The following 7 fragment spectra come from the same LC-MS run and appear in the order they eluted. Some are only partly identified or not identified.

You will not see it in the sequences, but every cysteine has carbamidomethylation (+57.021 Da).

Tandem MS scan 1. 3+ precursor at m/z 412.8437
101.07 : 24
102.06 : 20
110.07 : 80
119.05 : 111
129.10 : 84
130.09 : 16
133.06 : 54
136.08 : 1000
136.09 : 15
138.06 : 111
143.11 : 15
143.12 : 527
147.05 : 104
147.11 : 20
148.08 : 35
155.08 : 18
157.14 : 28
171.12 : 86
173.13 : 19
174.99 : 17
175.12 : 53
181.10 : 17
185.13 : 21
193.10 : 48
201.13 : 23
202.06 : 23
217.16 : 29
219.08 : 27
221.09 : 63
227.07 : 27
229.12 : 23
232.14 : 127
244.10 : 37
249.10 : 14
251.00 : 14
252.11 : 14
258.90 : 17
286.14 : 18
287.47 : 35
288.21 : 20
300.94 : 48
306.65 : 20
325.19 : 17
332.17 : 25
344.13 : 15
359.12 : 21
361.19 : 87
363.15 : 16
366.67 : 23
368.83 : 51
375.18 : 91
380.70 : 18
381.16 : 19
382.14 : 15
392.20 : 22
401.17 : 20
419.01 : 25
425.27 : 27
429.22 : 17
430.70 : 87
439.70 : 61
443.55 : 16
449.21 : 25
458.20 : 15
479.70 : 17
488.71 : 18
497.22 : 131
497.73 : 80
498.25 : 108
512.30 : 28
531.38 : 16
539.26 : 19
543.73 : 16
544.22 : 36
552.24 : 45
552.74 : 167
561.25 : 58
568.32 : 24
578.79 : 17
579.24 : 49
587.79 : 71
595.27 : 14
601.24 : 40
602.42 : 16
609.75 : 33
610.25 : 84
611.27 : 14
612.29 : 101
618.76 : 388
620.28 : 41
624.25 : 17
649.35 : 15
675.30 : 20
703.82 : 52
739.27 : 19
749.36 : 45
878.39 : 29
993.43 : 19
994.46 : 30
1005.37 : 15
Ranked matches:
* DQDEHNHEGR (confidence 99%)
Modifications: none | Formula: C47H69N19O21 | Intensity explained: 34% | Precursor neutral mass: 1235.509 Da | Specificity: one end was not made by the enzyme
Identified fragments: precursor^2 618.76; y(9)-NH3^2 552.74; y(8)^2 497.22; y(2) 232.14; y(4) 498.25; y(5) 612.29; y(6)^2 375.18; y(3) 361.19; y(7)-H2O^2 430.70; imm H 110.07; y(7)^2 439.70; y(9)^2 561.25; y(1) 175.12; y(9)-H2O^2 552.24; y(6) 749.36; b(2) 244.10; y(7) 878.39; b(2)-NH3 227.07; imm Q 101.07; y(6)-NH3^2 366.67; b(3) 359.12; y(5)^2 306.65; imm E 102.06; b(6) 739.27; EHN internal 381.16; y(8) 993.43; y(3)^2 181.10; b(8) 1005.37; DEH internal 382.14; y(5)-NH3 595.27

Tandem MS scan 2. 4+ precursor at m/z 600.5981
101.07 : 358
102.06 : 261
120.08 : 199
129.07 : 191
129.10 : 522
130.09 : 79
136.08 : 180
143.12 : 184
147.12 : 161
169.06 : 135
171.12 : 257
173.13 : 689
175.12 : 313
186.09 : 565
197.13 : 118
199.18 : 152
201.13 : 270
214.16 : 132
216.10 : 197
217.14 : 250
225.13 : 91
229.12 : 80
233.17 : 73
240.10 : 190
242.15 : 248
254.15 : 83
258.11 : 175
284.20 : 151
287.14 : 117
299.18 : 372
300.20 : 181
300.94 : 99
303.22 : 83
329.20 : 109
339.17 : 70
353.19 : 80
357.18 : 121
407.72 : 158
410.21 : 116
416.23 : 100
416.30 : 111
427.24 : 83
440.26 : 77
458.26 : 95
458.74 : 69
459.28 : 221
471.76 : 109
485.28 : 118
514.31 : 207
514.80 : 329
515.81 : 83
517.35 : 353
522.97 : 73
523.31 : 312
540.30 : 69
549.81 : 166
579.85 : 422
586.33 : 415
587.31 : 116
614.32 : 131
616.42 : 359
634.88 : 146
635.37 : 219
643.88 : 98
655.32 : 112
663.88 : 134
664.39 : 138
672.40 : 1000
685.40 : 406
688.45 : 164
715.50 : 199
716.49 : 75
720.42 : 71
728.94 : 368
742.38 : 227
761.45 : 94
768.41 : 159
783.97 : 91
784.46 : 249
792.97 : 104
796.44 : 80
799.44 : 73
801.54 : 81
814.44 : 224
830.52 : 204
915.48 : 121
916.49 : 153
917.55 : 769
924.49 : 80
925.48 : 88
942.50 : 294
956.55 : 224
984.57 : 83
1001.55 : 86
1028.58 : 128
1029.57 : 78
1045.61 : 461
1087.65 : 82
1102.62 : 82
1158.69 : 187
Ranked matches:
* SLKEQVEQLGQLQSDVVTLKR as its M+1 isotope (confidence 99%)
Modifications: none | Formula: C103H180N30O35 | Intensity explained: 71% | Precursor neutral mass: 2398.363 Da (M+1 peak)
Identified fragments: y(12)^2 672.40; y(8) 917.55; a(2) 173.13; GQ internal 186.09; y(9) 1045.61; y(10)^2 579.85; b(5) 586.33; b(6) 685.40; QLG internal 299.18; y(13)^2 728.94; y(5) 616.42; imm Q 101.07; y(4) 517.35; y(9)-NH3^2 514.80; y(1) 175.12; y(9)^2 523.31; b(8) 942.50; b(2) 201.13; imm E 102.06; LG internal 171.12; y(14)-NH3^2 784.46; QL internal 242.15; b(7) 814.44; y(8)^2 459.28; y(11)-NH3^2 635.37; y(9)-H2O^2 514.31; y(7) 830.52; y(6) 715.50; QS internal 216.10; EQ-H2O internal 240.10; y(10) 1158.69; LG-CO internal 143.12; y(5)-NH3^2 300.20; EQ internal 258.11; b(7)^2 407.72; y(11)-H2O^2 634.88; y(12)-NH3^2+i 664.39; y(12)-NH3^2 663.88; QL-CO internal 214.16; y(9)-NH3 1028.58; EQV internal 357.18; y(3) 416.30; b(8)^2 471.76; y(14)^2 792.97; y(11)^2 643.88; b(4) 458.26; y(14)-H2O^2 783.97; b(8)-NH3 925.48; y(2) 303.22; QLGQ internal 427.24; VE internal 229.12; b(8)-H2O 924.49; b(7)-H2O 796.44; b(4)-H2O 440.26; y(13)-NH3^2 720.42; EQV-H2O internal 339.17

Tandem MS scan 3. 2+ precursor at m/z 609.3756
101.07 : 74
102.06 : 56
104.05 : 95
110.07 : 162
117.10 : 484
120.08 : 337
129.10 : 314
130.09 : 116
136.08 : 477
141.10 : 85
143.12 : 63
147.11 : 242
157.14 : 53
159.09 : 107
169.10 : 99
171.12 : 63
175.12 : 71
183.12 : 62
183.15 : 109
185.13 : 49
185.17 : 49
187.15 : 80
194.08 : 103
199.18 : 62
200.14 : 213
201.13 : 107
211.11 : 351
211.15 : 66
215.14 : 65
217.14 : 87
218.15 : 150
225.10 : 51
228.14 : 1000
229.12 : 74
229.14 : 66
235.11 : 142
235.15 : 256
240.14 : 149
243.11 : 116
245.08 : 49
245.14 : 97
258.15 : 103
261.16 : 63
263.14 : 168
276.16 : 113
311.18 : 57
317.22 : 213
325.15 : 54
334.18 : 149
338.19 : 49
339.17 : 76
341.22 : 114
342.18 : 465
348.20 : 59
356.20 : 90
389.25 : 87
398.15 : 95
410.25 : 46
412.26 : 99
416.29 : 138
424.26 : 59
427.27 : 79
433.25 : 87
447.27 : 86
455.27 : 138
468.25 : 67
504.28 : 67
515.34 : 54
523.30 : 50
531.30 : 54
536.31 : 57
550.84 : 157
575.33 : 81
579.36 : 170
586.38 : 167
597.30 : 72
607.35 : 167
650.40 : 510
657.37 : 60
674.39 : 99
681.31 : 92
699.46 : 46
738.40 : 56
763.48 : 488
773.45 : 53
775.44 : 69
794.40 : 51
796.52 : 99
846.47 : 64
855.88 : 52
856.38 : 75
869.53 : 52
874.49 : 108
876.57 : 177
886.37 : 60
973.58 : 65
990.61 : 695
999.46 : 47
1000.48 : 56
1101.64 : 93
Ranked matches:
* VQNLIAYVVAK (confidence 99%)
Modifications: none | Formula: C57H96N14O15 | Intensity explained: 59% | Precursor neutral mass: 1216.737 Da
Identified fragments: b(2) 228.14; y(9) 990.61; y(6) 650.40; y(7) 763.48; imm Y 136.08; b(3) 342.18; b(2)-NH3 211.11; y(1)-H2O 129.10; YV-CO internal 235.15; y(1) 147.11; y(3) 317.22; a(2) 200.14; y(8) 876.57; y(5) 579.36; YV internal 263.14; y(2) 218.15; AYV internal 334.18; AY internal 235.11; b(4) 455.27; y(4) 416.29; QN internal 243.11; y(1)-NH3 130.09; NLI internal 341.22; y(2)-NH3 201.13; NLIA internal 412.26; y(10)-NH3 1101.64; QNL internal 356.20; AYVV internal 433.25; IAYV internal 447.27; a(4) 427.27; imm Q 101.07; y(9)-NH3 973.58; VA-CO internal 143.12; VA internal 171.12; IAY internal 348.20; b(3)-NH3 325.15; IA-CO internal 157.14; IA internal 185.13

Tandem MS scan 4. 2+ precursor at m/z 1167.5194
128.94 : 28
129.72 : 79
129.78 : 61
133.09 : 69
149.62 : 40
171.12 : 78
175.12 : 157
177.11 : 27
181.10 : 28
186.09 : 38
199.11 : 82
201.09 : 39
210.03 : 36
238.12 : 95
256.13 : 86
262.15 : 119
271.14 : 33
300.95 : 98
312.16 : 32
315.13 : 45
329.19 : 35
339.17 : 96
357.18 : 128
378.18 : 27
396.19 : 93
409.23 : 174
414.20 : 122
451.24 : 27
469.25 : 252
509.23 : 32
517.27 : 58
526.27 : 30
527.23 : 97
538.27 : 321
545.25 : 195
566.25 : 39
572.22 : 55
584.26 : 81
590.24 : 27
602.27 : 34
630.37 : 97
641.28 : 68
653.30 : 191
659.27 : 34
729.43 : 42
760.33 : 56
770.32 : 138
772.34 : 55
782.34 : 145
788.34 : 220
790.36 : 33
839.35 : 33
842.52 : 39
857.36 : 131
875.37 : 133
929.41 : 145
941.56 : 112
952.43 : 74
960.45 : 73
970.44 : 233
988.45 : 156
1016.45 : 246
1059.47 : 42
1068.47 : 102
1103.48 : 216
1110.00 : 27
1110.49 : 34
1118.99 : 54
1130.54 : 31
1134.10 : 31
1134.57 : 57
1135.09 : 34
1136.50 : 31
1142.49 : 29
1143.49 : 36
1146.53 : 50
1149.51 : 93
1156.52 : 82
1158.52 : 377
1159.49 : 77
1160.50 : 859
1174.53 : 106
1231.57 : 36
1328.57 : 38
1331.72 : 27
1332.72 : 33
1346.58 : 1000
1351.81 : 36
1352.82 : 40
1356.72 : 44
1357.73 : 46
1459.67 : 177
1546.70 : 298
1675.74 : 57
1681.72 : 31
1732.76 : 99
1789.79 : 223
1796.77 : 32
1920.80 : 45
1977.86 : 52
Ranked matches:
* PTGTGMGGESIWGSSFEDEFSR (confidence 99%)
Modifications: none | Formula: C100H144N26O37S | Intensity explained: 75% | Precursor neutral mass: 2333.024 Da | Specificity: one end was not made by the enzyme
Identified fragments: y(11) 1346.58; y(10) 1160.50; precursor-H2O^2 1158.52; y(4) 538.27; y(13) 1546.70; y(8) 1016.45; b(11)-H2O 970.44; y(16) 1789.79; b(9) 788.34; y(9) 1103.48; b(6) 545.25; y(5) 653.30; y(12) 1459.67; y(3) 409.23; y(1) 175.12; b(11) 988.45; y(6) 782.34; y(7) 929.41; b(9)-H2O 770.32; b(10) 875.37; b(10)-H2O 857.36; b(4) 357.18; b(5) 414.20; y(2) 262.15; b(12) 1174.53; y(20)^2 1068.47; y(15) 1732.76; b(6)-H2O 527.23; b(4)-H2O 339.17; b(3)-H2O 238.12; b(5)-H2O 396.19; b(3) 256.13; b(2) 199.11; b(12)-H2O 1156.52; b(7)-H2O 584.26; a(2) 171.12; b(8)-H2O 641.28; y(14) 1675.74; y(21)^2 1118.99; y(18) 1977.86; a(12) 1146.53; y(20)-H2O^2 1059.47; y(11)-H2O 1328.57; y(10)-H2O+i 1143.49; a(4) 329.19; b(7) 602.27; y(21)-NH3^2 1110.49; b(18) 1796.77; y(10)-H2O 1142.49; b(2)-H2O 181.10

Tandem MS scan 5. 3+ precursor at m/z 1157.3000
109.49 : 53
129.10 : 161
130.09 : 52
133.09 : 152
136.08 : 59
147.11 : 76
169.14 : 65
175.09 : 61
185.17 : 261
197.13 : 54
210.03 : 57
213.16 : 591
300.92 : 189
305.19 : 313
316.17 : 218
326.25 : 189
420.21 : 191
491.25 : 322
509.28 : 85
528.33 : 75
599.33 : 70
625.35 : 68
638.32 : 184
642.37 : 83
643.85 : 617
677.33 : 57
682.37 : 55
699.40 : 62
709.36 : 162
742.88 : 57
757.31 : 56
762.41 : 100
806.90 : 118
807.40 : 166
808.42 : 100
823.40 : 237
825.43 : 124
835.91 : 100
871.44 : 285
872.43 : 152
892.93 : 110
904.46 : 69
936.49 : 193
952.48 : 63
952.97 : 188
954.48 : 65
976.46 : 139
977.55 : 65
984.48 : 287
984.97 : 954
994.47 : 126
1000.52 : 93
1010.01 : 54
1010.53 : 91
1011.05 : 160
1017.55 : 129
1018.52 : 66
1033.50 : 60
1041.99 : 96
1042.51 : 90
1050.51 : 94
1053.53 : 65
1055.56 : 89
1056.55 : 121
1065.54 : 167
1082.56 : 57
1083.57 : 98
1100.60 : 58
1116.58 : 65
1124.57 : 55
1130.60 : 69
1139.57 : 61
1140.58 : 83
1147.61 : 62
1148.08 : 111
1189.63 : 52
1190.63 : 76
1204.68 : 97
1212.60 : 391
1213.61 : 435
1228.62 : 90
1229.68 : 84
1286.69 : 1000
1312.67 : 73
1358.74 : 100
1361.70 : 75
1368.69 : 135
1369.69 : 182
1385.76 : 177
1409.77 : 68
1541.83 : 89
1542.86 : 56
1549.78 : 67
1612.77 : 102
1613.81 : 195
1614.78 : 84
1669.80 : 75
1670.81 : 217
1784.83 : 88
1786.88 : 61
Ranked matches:
* QYKDQVAAIIVEPVAGNMGVVPPVENYLEGLR as its M+1 isotope (confidence 50%)
* QYKDQVAAIIVEPVAGN(+0.98)MGVVPPVENYLEGLR (confidence 35%)
* anything else (confidence 15%)
The 1 Da shift has two readings: isotope or deamidation.
Precursor neutral mass: 3468.878 Da (M+1 peak)
Identified fragments (best match): y(11) 1286.69; y(11)^2 643.85; b(19)-NH3^2 984.48; IIV internal 326.25; y(12)-NH3+i 1369.69; y(12) 1385.76; y(8)-NH3 976.46; y(12)-NH3 1368.69; b(9) 1017.55; y(14)-H2O^2 762.41; b(12) 1358.74; b(21)-NH3^2 1083.57; b(9)-NH3 1000.52; y(14) 1541.83; b(9)^2 509.28; b(11) 1229.68; y(10)+i 1190.63; b(10) 1130.60; b(8) 904.46; y(16) 1786.88; imm Y 136.08; y(10) 1189.63

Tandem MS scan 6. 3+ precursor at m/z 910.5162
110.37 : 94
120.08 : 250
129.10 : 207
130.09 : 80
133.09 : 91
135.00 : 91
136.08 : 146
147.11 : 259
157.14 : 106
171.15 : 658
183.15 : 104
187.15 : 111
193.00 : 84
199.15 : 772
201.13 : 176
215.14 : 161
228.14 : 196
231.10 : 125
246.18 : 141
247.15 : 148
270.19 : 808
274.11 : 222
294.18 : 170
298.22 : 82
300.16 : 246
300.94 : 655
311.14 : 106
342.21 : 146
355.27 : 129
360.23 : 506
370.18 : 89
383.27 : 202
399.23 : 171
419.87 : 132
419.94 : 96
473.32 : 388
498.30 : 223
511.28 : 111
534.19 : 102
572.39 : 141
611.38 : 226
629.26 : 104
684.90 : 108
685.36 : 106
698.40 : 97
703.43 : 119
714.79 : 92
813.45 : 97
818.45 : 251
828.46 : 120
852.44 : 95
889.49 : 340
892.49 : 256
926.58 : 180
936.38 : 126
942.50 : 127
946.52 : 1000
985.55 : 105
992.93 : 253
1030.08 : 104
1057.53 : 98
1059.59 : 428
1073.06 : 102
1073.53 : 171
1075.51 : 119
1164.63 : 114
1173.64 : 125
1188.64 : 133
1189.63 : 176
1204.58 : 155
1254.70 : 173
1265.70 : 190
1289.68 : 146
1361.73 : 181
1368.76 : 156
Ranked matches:
* VVAIDISDEKLALATELGADMVINVK as its M+2 isotope (confidence 99%)
Modifications: none | Formula: C120H207N29O40S | Intensity explained: 58% | Precursor neutral mass: 2728.527 Da (M+2 peak)
Identified fragments: y(9) 946.52; b(3) 270.19; b(2) 199.15; a(2) 171.15; y(3) 360.23; y(10) 1059.59; y(4) 473.32; y(8) 889.49; y(1) 147.11; y(7) 818.45; AID internal 300.16; b(6) 611.38; b(5) 498.30; y(1)-H2O 129.10; b(4) 383.27; IN internal 228.14; IS internal 201.13; b(12) 1254.70; VAID internal 399.23; y(12) 1289.68; IDI internal 342.21; y(5) 572.39; y(2) 246.18; y(11) 1188.64; a(4) 355.27; b(9) 942.50; TE internal 231.10; y(6) 703.43; y(22)-NH3^2 1164.63; b(8) 813.45; y(1)-NH3 130.09

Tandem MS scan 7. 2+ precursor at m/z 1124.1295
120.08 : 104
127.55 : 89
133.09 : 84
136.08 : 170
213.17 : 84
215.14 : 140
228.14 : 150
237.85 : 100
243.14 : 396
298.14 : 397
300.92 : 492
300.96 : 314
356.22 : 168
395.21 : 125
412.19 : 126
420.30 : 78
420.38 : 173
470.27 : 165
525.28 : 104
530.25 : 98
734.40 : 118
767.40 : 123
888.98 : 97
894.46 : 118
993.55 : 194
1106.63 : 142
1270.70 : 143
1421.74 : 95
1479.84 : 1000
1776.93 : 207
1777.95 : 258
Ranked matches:
* IELNPAEPIYIVTEVGIGYR as its M+1 isotope (confidence 90%)
Modifications: none | Formula: C104H164N24O31 | Intensity explained: 61% | Precursor neutral mass: 2246.244 Da (M+1 peak)
Identified fragments: y(13) 1479.84; PAE internal 298.14; b(2) 243.14; y(16) 1776.93; y(9) 993.55; imm Y 136.08; b(3) 356.22; b(4) 470.27; LN internal 228.14; y(10) 1106.63; a(2) 215.14; NPAE internal 412.19; y(3) 395.21; b(7) 767.40; y(8) 894.46; y(16)^2 888.98

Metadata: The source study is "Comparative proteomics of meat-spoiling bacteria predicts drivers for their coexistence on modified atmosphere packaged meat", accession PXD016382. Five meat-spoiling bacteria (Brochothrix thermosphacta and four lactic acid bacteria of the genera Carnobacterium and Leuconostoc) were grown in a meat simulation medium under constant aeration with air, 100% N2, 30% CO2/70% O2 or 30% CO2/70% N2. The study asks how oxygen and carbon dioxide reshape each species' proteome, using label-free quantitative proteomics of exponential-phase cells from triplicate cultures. Sample details: material: bacterial cells; medium: meat simulation medium; time: exponential growth phase. Digested with trypsin. Spectra from Q Exactive HF-X, fragmentation method HCD.